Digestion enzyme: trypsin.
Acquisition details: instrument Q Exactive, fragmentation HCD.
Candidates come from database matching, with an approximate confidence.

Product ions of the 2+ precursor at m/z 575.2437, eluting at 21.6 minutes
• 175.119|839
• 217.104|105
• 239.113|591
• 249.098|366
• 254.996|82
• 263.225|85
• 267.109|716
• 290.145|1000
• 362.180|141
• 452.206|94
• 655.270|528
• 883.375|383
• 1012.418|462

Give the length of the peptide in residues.
9 amino acid residues.

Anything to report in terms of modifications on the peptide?
None.

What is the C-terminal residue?
R (arginine).

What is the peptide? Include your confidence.
HEIDSYDDR (very strong, 99%)

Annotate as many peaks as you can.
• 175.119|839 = y1+
• 217.104|105 = unassigned
• 239.113|591 = a2+
• 249.098|366 = b2-H2O+
• 254.996|82 = unassigned
• 263.225|85 = unassigned
• 267.109|716 = b2+
• 290.145|1000 = y2+
• 362.180|141 = b3-H2O+
• 452.206|94 = unassigned
• 655.270|528 = y5+
• 883.375|383 = y7+
• 1012.418|462 = y8+

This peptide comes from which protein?
Spectrin alpha chain, erythrocytic 1 (SPTA1, P02549), residues 417 to 425.

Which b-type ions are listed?
b2.